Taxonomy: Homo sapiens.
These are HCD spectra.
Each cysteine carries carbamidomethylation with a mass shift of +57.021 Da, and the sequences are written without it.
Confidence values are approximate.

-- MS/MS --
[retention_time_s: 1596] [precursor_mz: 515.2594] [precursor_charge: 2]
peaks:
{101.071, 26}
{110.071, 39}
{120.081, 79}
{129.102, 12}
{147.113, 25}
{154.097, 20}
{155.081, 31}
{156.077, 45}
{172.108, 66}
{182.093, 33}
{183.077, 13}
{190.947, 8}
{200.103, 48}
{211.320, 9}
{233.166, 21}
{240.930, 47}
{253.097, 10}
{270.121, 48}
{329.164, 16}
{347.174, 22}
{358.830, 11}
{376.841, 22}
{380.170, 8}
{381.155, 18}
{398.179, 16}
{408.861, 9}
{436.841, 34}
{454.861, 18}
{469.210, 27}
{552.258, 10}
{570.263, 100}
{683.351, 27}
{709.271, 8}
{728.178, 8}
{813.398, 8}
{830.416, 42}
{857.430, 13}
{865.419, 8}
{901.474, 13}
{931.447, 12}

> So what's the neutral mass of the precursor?
1028.504 Da, found by subtracting 1.00728 from the m/z and multiplying the difference by 2.

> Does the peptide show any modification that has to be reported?
No reportable modification.

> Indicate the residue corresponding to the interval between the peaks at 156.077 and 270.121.
Observed difference: 114.044. Matching residue: asparagine (N). Residue mass: 114.043.

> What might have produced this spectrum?
QAFITAQNH
Estimated confidence: 99%
Other contenders: n/a

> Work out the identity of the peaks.
  156.08 y1
  270.12 y2
  398.18 y3
  570.26 y5
  683.35 y6
  830.42 y7
  200.10 b2
  347.17 b3
  253.10 y2-17
  380.17 y3-18
  381.16 y3-17
  552.26 y5-18
  182.09 b2-18
  183.08 b2-17
  329.16 b3-18
  101.07 a1
  172.11 a2
  110.07 Imm-H
  120.08 Imm-F